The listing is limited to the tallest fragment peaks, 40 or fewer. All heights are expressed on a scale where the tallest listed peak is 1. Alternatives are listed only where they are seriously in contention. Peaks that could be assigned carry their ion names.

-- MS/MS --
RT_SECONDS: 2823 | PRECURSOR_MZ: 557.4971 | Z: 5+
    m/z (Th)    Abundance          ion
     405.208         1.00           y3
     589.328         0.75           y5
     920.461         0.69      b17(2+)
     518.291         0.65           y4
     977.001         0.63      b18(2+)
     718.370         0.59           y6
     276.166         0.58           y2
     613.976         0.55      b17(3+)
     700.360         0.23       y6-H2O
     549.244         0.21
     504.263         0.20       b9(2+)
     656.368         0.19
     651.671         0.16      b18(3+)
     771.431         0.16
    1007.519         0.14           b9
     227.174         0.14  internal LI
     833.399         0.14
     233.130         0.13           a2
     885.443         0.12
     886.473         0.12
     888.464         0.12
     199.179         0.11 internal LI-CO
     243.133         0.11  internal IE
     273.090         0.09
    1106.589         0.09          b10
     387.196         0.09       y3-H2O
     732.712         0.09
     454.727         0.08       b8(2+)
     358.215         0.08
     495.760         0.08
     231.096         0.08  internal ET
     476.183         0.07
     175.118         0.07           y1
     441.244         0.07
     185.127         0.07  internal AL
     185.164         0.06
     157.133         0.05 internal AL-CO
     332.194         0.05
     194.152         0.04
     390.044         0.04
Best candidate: M(ox)IFKVGDTVVYPHHGAALIEAIETR
Confidence: 0.90
Modified residues: oxidation on M1
Chemical formula: C126H199N33O36S
Monoisotopic mass: 2782.4476 Da
Precursor error: +0.5 ppm
Explained intensity: 81%
Cleavages seen: 11 of 24
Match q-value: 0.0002
Species: Mycolicibacterium smegmatis
Measured neutral mass: 2782.449 Da
Order not shown by the fragments: M1-T8, Y11-A17

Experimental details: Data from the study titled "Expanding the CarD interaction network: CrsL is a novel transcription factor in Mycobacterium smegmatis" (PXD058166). This sample is of Mycolicibacterium smegmatis origin. Proteins were proteolysed with trypsin. Recorded with HCD fragmentation (instrument: Orbitrap Fusion Lumos).